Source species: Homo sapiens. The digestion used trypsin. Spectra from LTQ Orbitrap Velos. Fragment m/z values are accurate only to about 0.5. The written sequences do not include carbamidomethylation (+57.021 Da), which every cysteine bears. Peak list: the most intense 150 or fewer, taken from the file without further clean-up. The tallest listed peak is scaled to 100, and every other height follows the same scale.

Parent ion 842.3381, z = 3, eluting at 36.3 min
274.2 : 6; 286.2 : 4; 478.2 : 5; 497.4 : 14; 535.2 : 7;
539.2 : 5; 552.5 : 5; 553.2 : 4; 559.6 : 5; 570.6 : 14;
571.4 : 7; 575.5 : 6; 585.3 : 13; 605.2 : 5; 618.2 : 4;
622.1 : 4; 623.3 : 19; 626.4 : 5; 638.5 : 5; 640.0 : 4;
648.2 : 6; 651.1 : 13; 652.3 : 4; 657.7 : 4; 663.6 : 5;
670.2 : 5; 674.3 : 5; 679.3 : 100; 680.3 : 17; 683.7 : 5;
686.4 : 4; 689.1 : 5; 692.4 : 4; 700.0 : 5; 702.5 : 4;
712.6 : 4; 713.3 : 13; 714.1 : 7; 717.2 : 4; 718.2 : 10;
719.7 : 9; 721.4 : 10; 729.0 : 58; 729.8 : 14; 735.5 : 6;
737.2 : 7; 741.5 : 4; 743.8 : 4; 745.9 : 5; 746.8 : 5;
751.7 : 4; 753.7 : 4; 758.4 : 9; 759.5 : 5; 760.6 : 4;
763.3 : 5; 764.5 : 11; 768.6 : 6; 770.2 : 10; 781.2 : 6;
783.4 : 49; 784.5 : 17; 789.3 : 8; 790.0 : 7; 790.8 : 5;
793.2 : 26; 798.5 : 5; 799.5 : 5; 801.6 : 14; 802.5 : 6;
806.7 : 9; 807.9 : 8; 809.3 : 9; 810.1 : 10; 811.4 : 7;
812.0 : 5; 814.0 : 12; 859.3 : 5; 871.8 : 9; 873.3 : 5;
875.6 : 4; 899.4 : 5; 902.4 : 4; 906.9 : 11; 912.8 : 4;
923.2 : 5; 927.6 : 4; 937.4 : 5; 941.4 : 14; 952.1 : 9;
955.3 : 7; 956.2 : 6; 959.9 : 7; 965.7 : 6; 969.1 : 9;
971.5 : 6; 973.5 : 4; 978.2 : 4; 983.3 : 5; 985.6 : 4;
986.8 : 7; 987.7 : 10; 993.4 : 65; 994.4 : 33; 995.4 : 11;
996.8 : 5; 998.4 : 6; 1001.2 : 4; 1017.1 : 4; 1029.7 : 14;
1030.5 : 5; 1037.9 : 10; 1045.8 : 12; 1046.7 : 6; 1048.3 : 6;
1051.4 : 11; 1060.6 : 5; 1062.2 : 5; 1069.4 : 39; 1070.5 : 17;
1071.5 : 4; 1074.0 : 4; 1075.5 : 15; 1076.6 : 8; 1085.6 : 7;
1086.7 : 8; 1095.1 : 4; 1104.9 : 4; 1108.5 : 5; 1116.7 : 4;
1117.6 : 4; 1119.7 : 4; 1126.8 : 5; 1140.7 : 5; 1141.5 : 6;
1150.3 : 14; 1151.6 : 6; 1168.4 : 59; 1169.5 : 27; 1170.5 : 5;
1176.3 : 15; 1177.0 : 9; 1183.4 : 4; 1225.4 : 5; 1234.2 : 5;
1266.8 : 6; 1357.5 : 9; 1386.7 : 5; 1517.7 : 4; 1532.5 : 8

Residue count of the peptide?
It contains 21 residues.

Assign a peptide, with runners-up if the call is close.
YQCTCLDGAVGCM[Oxidation]PLCSM[Oxidation]DVR
Reliability: 99%

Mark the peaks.
274.2 = y2 | 497.4 = y8++ | 553.2 = b4 | 623.3 = y5 | 651.1 = y10++ | 679.3 = y11++ | 713.3 = b5 | 714.1 = b5 isotope | 729.0 = y12++ | 764.5 = y13++ | 783.4 = y6 | 784.5 = y6 isotope | 793.2 = y14++ | 809.3 = b6-NH3 | 871.8 = b15++ | 906.9 = y16++ | 941.4 = b7 | 952.1 = b16++ | 993.4 = y8 | 994.4 = y8 isotope | 998.4 = b8 | 1037.9 = y18++ | 1051.4 = b9-H2O | 1069.4 = b9 | 1070.5 = b9 isotope | 1168.4 = b10 | 1169.5 = b10 isotope | 1176.3 = b20++ | 1225.4 = b11 | 1357.5 = y11 | 1532.5 = b13

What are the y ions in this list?
y2, y5, y6, y8, y10, y11, y12, y13, y14, y16 and y18.

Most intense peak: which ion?
m/z 679.3, ion y11++, the last 11 residues (GCMPLCSMDVR), charge 2+.